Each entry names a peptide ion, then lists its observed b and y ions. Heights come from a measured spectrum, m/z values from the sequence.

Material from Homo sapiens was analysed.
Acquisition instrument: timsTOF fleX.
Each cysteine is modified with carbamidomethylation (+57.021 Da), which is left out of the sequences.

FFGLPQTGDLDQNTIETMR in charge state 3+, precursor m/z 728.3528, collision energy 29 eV
295.144		37.8 b2
352.166		17.7 b3
407.207		48.7 y3
465.250		60.5 b4
496.745		31.1 y8++
536.250		71.4 y4
554.259		72.3 y9++
649.334		100.0 y5
690.361		39.5 b6
696.825		47.9 y12++
747.349		35.3 y13++
750.381		73.1 y6
791.409		64.7 b7
811.378		46.2 y14++
848.430		28.6 b8
859.904		79.8 y15++
864.424		94.1 y7
916.446		64.7 y16++
963.457		26.0 b9
992.483		37.0 y8
1076.541		45.4 b10
1107.510		16.0 y9
1191.568		47.1 b11
1319.627		19.3 b12
1433.670		35.3 b13

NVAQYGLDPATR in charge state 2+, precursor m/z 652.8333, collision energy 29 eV
413.214		63.9 b4
444.257		66.7 y4
559.283		61.1 y5
576.278		41.7 b5
633.299		12.5 b6
672.367		54.2 y6
729.389		63.9 y7
861.410		37.5 b8
892.452		77.8 y8
1020.511		58.3 y9
1029.500		37.5 b10
1091.548		100.0 y10

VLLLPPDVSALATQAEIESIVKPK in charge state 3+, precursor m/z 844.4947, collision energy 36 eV
326.244		32.2 b3
372.261		5.1 y3
439.328		4.8 b4
471.329		7.2 y4
536.381		6.5 b5
557.329		4.1 y10++
584.413		6.1 y5
671.445		8.4 y6
671.882		10.9 y12++
800.488		6.5 y7
842.978		7.5 y16++
892.512		12.1 y17++
913.572		8.0 y8
998.552		1.5 y19++
1042.614		3.8 y9
1047.078		100.0 y20++
1103.620		7.8 y21++
1113.651		3.1 y10
1118.682		4.8 b11
1160.162		28.8 y22++
1216.704		9.1 y23++
1241.710		2.5 y11
1342.758		3.8 y12
1413.795		1.3 y13

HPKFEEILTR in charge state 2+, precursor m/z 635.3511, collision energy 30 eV
235.119		86.5 b2
502.335		55.4 y4
631.377		45.9 y5
760.420		52.7 y6
907.488		100.0 y7
1035.583		54.1 y8
1132.636		35.1 y9

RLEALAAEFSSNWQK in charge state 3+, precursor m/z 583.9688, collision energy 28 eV
399.235		4.8 b3
448.717		32.1 y7++
461.251		54.0 y3
470.272		24.1 b4
513.238		15.5 y8++
575.294		43.8 y4
583.356		48.1 b5
584.275		10.2 y10++
588.306		36.4 b11++
645.328		31.0 b12++
654.393		100.0 b6
662.326		32.6 y5
725.430		73.2 b7
749.358		63.1 y6
854.473		25.7 b8
896.426		39.0 y7
1025.469		34.2 y8
1096.506		37.4 y9
1167.543		4.8 y10
1475.728		27.3 b13

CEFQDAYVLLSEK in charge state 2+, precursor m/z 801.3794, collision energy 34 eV
290.081		29.0 b2
363.187		22.1 y3
437.149		79.5 b3
476.271		94.2 y4
565.208		27.9 b4
589.356		100.0 y5
680.234		56.8 b5
688.424		41.6 y6
751.272		29.0 b6
851.487		53.7 y7
914.335		35.8 b7
922.524		35.8 y8
1013.403		24.7 b8
1037.551		29.5 y9
1126.487		20.0 b9
1165.610		28.4 y10
1239.571		19.5 b10
1312.678		27.4 y11
1441.721		9.5 y12